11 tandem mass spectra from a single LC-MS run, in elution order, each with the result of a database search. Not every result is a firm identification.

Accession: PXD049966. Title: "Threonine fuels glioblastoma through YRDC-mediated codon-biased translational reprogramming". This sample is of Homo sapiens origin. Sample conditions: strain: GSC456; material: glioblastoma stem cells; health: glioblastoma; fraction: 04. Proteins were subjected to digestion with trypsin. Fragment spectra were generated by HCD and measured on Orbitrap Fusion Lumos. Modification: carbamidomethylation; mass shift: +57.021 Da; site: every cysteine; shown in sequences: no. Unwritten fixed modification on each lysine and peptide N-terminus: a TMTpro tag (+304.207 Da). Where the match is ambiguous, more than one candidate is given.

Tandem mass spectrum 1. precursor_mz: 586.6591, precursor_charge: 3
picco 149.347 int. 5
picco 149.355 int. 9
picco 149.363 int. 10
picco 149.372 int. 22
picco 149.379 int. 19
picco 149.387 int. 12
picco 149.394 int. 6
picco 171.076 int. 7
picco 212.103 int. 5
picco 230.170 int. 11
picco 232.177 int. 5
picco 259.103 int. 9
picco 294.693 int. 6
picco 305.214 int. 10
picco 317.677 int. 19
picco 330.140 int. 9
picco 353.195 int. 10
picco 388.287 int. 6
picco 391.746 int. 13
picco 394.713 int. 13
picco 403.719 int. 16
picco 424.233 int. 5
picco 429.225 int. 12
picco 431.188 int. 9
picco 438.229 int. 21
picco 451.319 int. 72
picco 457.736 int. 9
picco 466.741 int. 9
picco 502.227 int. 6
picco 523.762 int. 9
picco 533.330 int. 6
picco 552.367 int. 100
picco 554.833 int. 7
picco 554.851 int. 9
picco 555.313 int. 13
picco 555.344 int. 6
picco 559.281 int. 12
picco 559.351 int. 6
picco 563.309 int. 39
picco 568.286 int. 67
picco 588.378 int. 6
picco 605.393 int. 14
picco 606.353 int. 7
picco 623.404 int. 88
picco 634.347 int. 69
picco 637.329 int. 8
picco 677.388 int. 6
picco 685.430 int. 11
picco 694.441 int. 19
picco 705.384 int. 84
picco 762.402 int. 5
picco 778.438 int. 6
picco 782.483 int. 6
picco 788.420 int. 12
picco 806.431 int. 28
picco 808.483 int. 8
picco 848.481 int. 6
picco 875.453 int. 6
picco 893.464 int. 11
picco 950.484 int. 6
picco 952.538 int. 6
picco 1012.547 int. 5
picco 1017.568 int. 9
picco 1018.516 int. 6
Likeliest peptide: SGNAATSGNAATK, 0.99
Modified residues: only the fixed ones
Elemental formula: C60[13C]14H126N18[15N]4O26
Calculated mass: 1756.9565 Da
Explained intensity: 57%
Protein match: Poly(A) polymerase alpha (PAPOLA, P51003)
Neutral mass: 1756.955 Da
Interpreted peaks: 259.10 (int. SGN); 305.21 (cleaved tag); 330.14 (int. SGNA); 451.32 (y1); 552.37 (y2); 563.31 (b3); 605.39 (y3-H2O); 606.35 (a4); 623.40 (y3); 634.35 (b4); 677.39 (a5); 694.44 (y4); 705.38 (b5); 778.44 (a6); 788.42 (b6-H2O); 806.43 (b6); 808.48 (y5); 848.48 (y6-NH3); 875.45 (b7-H2O); 893.46 (b7); 950.48 (b8); 952.54 (y7)

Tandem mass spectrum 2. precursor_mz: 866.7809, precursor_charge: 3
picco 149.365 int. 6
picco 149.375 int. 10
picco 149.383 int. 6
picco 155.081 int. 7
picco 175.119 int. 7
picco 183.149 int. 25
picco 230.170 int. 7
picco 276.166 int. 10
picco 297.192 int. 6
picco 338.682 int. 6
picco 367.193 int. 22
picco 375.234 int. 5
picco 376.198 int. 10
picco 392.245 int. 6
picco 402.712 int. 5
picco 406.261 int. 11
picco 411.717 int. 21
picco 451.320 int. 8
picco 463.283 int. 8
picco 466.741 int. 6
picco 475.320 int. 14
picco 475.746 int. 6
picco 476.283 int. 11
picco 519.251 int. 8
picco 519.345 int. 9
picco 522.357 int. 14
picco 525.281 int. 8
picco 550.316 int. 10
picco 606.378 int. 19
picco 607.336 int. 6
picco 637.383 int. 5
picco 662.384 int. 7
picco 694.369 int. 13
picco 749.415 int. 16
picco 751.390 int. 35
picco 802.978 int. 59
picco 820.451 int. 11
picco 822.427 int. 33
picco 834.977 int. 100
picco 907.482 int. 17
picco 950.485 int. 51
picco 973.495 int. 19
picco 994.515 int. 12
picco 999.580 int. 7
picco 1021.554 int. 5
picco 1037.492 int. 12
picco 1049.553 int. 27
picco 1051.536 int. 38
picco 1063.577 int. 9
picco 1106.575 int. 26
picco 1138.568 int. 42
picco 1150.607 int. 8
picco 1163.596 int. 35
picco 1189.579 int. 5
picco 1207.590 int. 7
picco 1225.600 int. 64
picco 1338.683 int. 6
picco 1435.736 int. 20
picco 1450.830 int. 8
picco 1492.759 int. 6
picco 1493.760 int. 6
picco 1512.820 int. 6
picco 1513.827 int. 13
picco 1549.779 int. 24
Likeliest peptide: SASGSGAQVGGPISSGSSASSVTVTR, 0.99
Modified residues: only the fixed ones
Elemental formula: C99[13C]7H181N31[15N]2O42
Calculated mass: 2597.3217 Da
Explained intensity: 55%
Protein match: Prelamin-A/C (LMNA, P02545)
Neutral mass: 2597.321 Da
Interpreted peaks: 155.08 (int. GP); 175.12 (y1); 276.17 (y2); 375.23 (y3); 392.25 (b1); 463.28 (b2); 476.28 (y4); 550.32 (b3); 607.34 (b4); 662.38 (y6); 694.37 (b5); 749.42 (y7); 751.39 (b6); 820.45 (y8); 822.43 (b7); 907.48 (y9); 950.49 (b8); 994.52 (y10); 1021.55 (a9); 1049.55 (b9); 1051.54 (y11); 1106.58 (b10); 1138.57 (y12); 1163.60 (b11); 1207.59 (y13-H2O); 1225.60 (y13); 1338.68 (y14); 1435.74 (y15); 1492.76 (y16); 1493.76 (y16+i); 1549.78 (y17)

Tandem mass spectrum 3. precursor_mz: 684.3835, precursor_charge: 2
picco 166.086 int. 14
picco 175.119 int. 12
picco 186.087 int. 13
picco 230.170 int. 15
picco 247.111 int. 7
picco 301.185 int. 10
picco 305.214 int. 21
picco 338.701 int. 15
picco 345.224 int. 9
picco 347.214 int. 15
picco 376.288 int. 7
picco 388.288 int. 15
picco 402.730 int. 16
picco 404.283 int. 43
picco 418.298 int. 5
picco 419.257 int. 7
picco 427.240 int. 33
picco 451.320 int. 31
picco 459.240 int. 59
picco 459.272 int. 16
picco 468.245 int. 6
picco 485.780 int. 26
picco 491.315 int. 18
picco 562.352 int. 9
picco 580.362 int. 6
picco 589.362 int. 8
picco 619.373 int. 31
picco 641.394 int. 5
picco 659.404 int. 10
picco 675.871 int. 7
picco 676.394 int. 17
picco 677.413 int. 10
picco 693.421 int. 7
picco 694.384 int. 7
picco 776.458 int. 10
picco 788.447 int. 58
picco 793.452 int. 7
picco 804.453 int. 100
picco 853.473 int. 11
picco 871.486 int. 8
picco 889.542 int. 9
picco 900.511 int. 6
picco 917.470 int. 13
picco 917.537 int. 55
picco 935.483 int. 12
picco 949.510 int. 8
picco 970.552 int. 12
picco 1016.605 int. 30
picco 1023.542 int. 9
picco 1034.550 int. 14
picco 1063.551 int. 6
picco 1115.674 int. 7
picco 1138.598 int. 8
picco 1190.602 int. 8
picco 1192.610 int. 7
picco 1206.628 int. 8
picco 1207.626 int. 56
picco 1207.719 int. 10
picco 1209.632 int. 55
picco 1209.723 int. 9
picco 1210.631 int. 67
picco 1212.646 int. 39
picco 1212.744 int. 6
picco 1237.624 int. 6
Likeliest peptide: NFQVTELGR, 0.50
Neutral mass: 1366.752 Da
Interpreted peaks: 175.12 (y1); 305.21 (cleaved tag); 345.22 (y3); 419.26 (b1); 675.87 (p-NH3²⁺); 694.38 (b3); 793.45 (b4); 949.51 (y8); 1023.54 (b6)

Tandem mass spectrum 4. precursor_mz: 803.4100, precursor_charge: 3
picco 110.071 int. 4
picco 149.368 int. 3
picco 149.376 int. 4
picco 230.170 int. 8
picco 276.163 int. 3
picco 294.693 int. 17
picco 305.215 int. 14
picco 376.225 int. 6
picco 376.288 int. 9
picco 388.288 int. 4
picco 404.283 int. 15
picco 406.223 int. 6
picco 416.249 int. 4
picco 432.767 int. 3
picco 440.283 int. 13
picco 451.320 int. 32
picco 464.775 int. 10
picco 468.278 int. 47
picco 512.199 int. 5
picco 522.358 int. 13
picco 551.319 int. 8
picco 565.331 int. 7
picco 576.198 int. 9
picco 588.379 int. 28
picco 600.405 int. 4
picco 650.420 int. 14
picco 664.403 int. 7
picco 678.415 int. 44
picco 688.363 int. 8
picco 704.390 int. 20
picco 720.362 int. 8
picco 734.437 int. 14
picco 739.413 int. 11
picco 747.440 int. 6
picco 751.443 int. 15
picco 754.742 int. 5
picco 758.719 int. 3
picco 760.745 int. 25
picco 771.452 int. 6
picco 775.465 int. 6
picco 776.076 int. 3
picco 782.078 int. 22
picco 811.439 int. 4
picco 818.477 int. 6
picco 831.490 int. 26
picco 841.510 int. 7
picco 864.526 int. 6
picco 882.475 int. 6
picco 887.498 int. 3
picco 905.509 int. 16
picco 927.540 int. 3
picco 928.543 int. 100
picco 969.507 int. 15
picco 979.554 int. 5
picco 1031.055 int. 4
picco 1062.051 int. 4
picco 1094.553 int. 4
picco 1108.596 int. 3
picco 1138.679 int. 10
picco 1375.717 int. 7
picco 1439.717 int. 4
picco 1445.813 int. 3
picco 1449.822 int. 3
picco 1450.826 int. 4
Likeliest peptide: VMLM(+31.99)ASPSM(+15.99)EDLYHK, 0.50; or VM(+31.99)LMASPSM(+15.99)EDLYHK, 0.40
Protein match: Cell division cycle and apoptosis regulator protein 1 (CCAR1, Q8IX12)
Neutral mass: 2407.208 Da
Interpreted peaks (first sequence): 110.07 (Imm-H); 294.69 (y2²⁺); 305.22 (cleaved tag); 376.23 (y3²⁺); 376.29 (a1); 404.28 (b1); 432.77 (y4²⁺); 451.32 (y1); 576.20 (int. PSM(+15.99)ED); 588.38 (y2); 688.36 (y9-CH4SO²⁺); 720.36 (y9²⁺); 751.44 (y3); 782.08 (p-CH4SO³⁺); 811.44 (b4); 864.53 (y4); 882.48 (b5); 969.51 (b6); 979.55 (y5); 1108.60 (y6); 1375.72 (y9-CH4SO); 1439.72 (y9)

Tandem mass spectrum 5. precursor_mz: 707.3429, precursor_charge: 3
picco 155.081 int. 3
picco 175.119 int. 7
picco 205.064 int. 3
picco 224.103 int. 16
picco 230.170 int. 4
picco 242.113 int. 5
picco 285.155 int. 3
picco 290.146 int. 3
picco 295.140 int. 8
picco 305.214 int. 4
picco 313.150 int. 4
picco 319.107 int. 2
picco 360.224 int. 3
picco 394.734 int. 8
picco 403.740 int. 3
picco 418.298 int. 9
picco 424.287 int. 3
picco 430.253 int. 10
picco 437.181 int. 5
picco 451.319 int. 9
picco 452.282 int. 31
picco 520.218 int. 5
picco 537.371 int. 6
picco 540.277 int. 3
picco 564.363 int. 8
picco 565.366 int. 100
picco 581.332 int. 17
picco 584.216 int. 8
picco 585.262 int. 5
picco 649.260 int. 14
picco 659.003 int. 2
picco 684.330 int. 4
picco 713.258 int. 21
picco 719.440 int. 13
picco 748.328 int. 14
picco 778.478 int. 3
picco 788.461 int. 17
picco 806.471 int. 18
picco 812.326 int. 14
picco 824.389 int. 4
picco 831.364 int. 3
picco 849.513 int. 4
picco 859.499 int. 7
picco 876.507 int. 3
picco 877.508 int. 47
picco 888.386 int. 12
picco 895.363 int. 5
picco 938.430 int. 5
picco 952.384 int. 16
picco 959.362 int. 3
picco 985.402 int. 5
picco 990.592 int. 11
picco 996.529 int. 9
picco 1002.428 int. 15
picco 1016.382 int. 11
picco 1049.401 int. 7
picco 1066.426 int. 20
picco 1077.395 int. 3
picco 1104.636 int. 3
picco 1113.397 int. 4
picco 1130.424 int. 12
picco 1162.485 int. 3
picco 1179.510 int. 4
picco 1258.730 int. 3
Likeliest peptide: FIPGSALNGM(+15.99)VEMM(+31.99)DR, 0.60; or FIPGSALNGM(+15.99)VEM(+31.99)MDR, 0.25
Protein match: Isoleucine--tRNA ligase, mitochondrial (IARS2, Q9NSE4)
Neutral mass: 2119.007 Da
Interpreted peaks (first sequence): 155.08 (int. PG); 175.12 (y1); 205.06 (int. GM(+15.99)); 224.10 (int. PGS-H2O); 242.11 (int. PGS); 285.16 (int. LNG); 290.15 (y2); 305.21 (cleaved tag); 313.15 (int. PGSA); 319.11 (int. NGM(+15.99)); 424.29 (a1); 452.28 (b1); 537.37 (a2); 540.28 (int. PGSALN); 565.37 (b2); 584.22 (y4); 649.26 (y11-NH3²⁺); 713.26 (y5); 719.44 (b4); 778.48 (a5); 788.46 (b5-H2O); 806.47 (b5); 812.33 (y6); 849.51 (a6); 859.50 (b6-H2O); 877.51 (b6); 895.36 (y7-CH4SO); 952.38 (y8-CH4SO); 959.36 (y7); 990.59 (b7); 1016.38 (y8); 1066.43 (y9-CH4SO); 1104.64 (b8); 1113.40 (y9-NH3); 1130.42 (y9); 1179.51 (y10-CH4SO)

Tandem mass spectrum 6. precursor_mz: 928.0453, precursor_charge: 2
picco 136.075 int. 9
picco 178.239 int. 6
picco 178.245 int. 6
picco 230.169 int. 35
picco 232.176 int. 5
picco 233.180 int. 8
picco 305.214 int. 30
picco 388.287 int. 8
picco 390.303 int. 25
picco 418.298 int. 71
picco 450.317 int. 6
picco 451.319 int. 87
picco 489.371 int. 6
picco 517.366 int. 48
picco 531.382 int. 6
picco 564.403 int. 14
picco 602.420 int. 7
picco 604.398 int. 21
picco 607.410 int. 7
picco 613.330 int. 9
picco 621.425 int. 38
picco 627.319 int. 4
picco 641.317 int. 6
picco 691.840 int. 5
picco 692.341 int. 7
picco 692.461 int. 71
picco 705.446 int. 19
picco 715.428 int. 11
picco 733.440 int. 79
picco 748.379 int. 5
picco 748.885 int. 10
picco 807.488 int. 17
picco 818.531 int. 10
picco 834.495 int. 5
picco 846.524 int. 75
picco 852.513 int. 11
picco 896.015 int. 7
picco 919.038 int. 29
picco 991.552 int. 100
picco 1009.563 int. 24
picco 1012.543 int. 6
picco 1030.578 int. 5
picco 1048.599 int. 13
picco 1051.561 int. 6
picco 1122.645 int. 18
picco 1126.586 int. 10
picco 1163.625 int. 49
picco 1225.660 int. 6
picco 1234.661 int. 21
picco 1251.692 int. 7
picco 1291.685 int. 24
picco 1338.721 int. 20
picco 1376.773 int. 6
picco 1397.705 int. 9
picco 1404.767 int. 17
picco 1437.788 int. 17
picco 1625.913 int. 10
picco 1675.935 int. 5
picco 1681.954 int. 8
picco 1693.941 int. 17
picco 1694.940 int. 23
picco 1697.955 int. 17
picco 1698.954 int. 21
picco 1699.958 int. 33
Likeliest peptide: LVSELW(+15.99)DAGIK, 0.90
Modified residues: oxidation on W6
Elemental formula: C73[13C]14H141N15[15N]4O24
Calculated mass: 1854.0748 Da
Explained intensity: 74%
Protein match: Histidine--tRNA ligase, cytoplasmic (HARS1, P12081)
Neutral mass: 1854.076 Da
Interpreted peaks: 305.21 (cleaved tag); 390.30 (a1); 418.30 (b1); 451.32 (y1); 489.37 (a2); 517.37 (b2); 564.40 (y2); 604.40 (b3); 621.43 (y3); 692.46 (y4); 705.45 (a4); 715.43 (b4-H2O); 733.44 (b4); 807.49 (y5); 818.53 (a5); 846.52 (b5); 919.04 (p-H2O²⁺); 991.55 (y6-H2O); 1009.56 (y6); 1030.58 (b6-H2O); 1048.60 (b6); 1122.65 (y7); 1163.63 (b7); 1234.66 (b8); 1251.69 (y8); 1291.69 (b9); 1338.72 (y9); 1376.77 (a10); 1404.77 (b10); 1437.79 (y10)

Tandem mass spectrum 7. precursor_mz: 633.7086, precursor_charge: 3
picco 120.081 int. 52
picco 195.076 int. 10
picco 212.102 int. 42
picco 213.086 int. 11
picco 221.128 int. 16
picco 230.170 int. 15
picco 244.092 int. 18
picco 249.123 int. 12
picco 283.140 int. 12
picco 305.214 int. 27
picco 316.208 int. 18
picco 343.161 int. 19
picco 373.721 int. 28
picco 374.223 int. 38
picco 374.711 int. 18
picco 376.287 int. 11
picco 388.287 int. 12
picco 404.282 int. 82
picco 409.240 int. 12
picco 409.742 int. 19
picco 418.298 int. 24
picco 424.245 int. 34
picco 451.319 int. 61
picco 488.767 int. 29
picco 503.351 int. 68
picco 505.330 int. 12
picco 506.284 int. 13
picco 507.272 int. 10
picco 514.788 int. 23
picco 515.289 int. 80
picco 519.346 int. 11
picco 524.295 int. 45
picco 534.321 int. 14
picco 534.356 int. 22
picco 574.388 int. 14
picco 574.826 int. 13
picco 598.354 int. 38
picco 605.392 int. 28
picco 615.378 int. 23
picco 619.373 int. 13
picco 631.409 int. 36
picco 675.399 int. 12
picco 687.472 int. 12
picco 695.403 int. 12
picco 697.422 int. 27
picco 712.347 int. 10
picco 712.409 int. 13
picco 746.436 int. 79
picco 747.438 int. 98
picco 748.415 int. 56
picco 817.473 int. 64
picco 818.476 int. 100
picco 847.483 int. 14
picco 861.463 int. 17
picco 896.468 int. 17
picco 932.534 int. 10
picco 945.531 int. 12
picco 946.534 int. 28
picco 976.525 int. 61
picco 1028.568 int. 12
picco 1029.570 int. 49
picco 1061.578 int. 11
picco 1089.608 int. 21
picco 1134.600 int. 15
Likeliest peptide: TVNEVELLVM(+15.99)K, 0.99
Modified residues: oxidation on M10
Elemental formula: C72[13C]14H149N15[15N]4O25S
Calculated mass: 1898.1044 Da
Explained intensity: 26%
Protein match: 26S proteasome non-ATPase regulatory subunit 13 (PSMD13, Q9UNM6)
Neutral mass: 1898.104 Da
Interpreted peaks: 305.21 (cleaved tag); 343.16 (int. VNE); 451.32 (y1); 505.33 (b2); 534.36 (y2-CH4SO); 598.35 (y2); 619.37 (b3); 697.42 (y3); 747.44 (y10²⁺); 748.42 (b4); 847.48 (b5); 976.53 (b6); 1089.61 (b7)

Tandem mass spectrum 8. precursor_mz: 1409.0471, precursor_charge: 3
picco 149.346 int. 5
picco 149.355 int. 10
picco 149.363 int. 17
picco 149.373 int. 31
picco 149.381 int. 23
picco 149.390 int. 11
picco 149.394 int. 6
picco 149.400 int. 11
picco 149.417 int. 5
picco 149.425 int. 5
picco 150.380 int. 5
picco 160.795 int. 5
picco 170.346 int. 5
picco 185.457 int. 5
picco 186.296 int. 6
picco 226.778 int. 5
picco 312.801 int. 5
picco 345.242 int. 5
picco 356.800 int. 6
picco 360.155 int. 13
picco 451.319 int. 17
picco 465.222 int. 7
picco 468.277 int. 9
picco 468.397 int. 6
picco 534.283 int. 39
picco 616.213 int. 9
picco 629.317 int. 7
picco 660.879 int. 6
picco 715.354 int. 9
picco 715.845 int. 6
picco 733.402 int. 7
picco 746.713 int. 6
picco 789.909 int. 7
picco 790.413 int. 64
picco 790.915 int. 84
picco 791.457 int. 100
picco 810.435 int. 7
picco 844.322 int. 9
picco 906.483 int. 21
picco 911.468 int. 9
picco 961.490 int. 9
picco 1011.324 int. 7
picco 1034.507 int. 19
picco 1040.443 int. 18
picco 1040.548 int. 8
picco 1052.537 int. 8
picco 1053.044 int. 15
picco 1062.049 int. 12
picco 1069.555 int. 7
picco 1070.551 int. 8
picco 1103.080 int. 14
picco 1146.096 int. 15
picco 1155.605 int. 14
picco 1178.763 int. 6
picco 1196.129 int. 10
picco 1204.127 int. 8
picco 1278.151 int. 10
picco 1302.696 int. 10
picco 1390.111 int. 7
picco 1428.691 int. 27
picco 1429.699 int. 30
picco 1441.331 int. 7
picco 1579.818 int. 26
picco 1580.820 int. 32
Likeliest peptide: YCVRPNSGIIDPGSTVTVSVM(+15.99)LQPFDYDPNEK at M+2, 0.85
Modified residues: oxidation on M21
Elemental formula: C174[13C]14H294N42[15N]4O59S2
Calculated mass: 4222.1212 Da
Explained intensity: 50%
Protein match: Vesicle-associated membrane protein-associated protein A (VAPA, Q9P0L0)
Neutral mass: 4224.119 Da (M+2 peak)
Interpreted peaks: 360.16 (int. PFD); 451.32 (y1); 468.28 (b1); 790.41 (b11²⁺); 790.92 (b11²⁺+i); 791.46 (y4); 906.48 (y5); 961.49 (b15²⁺); 1053.04 (b17-NH3²⁺); 1069.56 (y6); 1070.55 (y6+i); 1204.13 (b20²⁺); 1428.69 (y9); 1429.70 (y9+i); 1579.82 (b11); 1580.82 (b11+i)

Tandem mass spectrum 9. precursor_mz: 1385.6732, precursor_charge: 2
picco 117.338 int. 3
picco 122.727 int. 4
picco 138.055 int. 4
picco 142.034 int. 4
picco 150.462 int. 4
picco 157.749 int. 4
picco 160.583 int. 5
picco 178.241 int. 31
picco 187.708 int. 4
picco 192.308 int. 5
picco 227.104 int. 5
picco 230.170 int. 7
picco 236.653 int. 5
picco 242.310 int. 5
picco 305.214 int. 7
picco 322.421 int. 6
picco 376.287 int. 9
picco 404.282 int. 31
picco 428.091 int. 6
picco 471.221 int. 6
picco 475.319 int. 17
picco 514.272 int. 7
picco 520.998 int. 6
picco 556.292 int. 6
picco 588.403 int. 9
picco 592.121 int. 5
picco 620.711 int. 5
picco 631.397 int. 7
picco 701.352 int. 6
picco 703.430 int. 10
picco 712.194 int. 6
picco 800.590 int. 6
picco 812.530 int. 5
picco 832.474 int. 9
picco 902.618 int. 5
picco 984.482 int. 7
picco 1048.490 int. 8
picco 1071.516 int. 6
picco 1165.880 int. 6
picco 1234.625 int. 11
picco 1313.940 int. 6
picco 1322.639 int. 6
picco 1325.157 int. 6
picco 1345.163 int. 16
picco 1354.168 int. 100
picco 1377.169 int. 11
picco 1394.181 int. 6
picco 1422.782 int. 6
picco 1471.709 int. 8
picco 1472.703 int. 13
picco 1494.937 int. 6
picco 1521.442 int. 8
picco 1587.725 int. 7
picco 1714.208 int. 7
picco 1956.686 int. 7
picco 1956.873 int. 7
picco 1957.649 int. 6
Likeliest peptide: VAIDETWDSQSVSPWWQQM(+15.99)R at M+1, 0.45; or VAIDETWDSQSVSPW(+15.99)WQQMR at M+1, 0.10; or VAIDETWDSQSVSPWW(+15.99)QQMR at M+1, 0.10
Neutral mass: 2769.332 Da (M+1 peak)
Interpreted peaks (first sequence): 305.21 (cleaved tag); 376.29 (a1); 404.28 (b1); 475.32 (b2); 514.27 (y4-CH4SO); 588.40 (b3); 703.43 (b4); 832.47 (b5); 1234.63 (b8); 1471.71 (y12-CH4SO); 1472.70 (y12-CH4SO+i)

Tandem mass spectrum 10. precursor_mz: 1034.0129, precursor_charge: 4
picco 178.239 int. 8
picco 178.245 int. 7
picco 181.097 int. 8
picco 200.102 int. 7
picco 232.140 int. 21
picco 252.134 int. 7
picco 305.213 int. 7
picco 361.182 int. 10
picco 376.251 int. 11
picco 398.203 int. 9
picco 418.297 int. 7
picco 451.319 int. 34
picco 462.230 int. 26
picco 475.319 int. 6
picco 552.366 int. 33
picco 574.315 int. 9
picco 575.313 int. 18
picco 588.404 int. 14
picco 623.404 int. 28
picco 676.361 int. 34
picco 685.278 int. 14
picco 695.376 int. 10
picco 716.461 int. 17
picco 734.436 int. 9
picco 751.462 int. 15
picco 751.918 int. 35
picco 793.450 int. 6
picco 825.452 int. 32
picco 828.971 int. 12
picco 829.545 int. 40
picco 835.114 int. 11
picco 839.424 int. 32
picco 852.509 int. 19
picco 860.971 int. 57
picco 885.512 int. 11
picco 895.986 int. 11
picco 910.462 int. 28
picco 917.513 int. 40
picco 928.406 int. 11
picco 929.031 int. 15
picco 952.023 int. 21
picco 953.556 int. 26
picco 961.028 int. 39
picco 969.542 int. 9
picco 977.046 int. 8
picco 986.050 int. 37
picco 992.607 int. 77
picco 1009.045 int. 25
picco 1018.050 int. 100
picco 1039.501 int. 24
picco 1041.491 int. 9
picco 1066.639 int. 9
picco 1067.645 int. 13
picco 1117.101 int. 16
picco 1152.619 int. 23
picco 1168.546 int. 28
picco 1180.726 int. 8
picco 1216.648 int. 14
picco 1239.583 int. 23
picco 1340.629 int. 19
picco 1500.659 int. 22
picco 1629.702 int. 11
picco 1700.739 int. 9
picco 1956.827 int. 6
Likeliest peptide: AM(+15.99)ASINERPVIFALSNPTAQAECTAEEAYTLTEGR at M+1, 0.98
Modified residues: oxidation on M2
Elemental formula: C170[13C]7H284N46[15N]2O61S2
Calculated mass: 4131.0214 Da
Explained intensity: 58%
Protein match: NAD-dependent malic enzyme, mitochondrial (ME2, P23368)
Neutral mass: 4132.022 Da (M+1 peak)
Interpreted peaks: 181.10 (y3²⁺); 200.10 (int. AQ); 232.14 (y2); 305.21 (cleaved tag); 361.18 (y3); 376.25 (b1); 398.20 (int. PTAQ); 462.23 (y4); 575.31 (y5); 676.36 (y6); 695.38 (b10²⁺); 751.92 (b11²⁺); 825.45 (b12²⁺); 839.42 (y7); 860.97 (b13²⁺); 910.46 (y8); 917.51 (b14²⁺); 952.02 (b15-H2O²⁺); 961.03 (b15²⁺); 1009.05 (b16-H2O²⁺); 1018.05 (b16²⁺); 1039.50 (y9); 1117.10 (b18²⁺); 1152.62 (b19²⁺); 1168.55 (y10); 1216.65 (b20²⁺); 1239.58 (y11); 1340.63 (y12); 1500.66 (y13); 1629.70 (y14); 1700.74 (y15)

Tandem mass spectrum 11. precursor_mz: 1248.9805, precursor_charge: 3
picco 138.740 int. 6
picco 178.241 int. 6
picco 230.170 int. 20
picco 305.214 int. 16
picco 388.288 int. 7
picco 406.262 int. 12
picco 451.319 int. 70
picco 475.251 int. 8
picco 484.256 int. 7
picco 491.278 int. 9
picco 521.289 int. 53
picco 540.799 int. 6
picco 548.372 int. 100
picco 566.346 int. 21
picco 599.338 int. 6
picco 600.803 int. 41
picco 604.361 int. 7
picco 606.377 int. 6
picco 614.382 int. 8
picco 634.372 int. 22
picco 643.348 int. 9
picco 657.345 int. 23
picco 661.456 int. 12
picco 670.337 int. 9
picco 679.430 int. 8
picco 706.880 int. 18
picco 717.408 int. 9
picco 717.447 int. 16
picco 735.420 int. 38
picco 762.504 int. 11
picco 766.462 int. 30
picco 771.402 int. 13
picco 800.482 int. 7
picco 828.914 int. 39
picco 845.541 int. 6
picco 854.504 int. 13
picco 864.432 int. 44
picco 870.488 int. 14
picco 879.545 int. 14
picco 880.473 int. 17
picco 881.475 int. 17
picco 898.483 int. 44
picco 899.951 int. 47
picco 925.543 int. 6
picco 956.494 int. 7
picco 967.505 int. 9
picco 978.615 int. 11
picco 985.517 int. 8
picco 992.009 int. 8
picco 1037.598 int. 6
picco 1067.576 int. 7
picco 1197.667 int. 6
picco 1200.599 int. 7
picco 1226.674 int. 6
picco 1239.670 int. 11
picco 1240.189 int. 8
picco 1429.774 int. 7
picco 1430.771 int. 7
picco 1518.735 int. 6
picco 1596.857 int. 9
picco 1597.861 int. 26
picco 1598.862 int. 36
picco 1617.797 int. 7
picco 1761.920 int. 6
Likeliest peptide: ADIIHACDIVEDAAIAYGYNNIQM(+15.99)TLPK at M+1, 0.99
Modified residues: oxidation on M24
Elemental formula: C153[13C]14H265N37[15N]4O51S2
Calculated mass: 3742.9196 Da
Explained intensity: 51%
Protein match: Phenylalanine--tRNA ligase beta subunit (FARSB, Q9NSD9)
Neutral mass: 3743.920 Da (M+1 peak)
Interpreted peaks: 305.21 (cleaved tag); 451.32 (y1); 491.28 (b2); 548.37 (y2); 600.80 (b8²⁺); 604.36 (b3); 657.35 (b9²⁺); 661.46 (y3); 706.88 (b10²⁺); 717.45 (b4); 762.50 (y4); 771.40 (b11²⁺); 828.91 (b12²⁺); 845.54 (y5-CH4SO); 854.50 (b5); 864.43 (b13²⁺); 899.95 (b14²⁺); 925.54 (b6); 956.49 (b15²⁺); 992.01 (b16²⁺); 1037.60 (y6); 1200.60 (b8); 1598.86 (y11); 1761.92 (y12)